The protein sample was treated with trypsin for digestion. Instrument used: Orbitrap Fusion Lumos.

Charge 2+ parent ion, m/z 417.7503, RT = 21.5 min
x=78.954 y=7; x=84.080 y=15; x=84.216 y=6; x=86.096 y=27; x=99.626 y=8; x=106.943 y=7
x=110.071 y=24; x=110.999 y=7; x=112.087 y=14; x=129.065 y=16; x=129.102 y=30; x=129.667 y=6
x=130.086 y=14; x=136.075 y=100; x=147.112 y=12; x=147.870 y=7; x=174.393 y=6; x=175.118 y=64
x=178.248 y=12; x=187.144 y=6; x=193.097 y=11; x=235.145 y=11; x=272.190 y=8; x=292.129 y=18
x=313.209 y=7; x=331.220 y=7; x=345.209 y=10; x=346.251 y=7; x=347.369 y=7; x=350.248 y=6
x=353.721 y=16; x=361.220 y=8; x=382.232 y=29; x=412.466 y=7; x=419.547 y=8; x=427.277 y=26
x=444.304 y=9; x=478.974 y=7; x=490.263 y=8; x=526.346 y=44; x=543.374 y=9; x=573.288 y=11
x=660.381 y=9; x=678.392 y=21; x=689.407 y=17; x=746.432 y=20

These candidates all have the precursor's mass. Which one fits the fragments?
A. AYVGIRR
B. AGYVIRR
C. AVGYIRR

B
Matched b and y ions by option: 5 for A, 10 for B and 5 for C.

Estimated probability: 99%
Peak identities: imm L/I at 86.096; imm R-17 at 112.087; b2 at 129.065; imm Y at 136.075; y1 at 175.118; y4^2 at 272.190; b3 at 292.129; y2-18 at 313.209; y2 at 331.220; y5-17^2 at 345.209; y5^2 at 353.721; y6^2 at 382.232; y3-17 at 427.277; y3 at 444.304; y4-17 at 526.346; y4 at 543.374; b6 at 660.381; y5-17 at 689.407; y6-17 at 746.432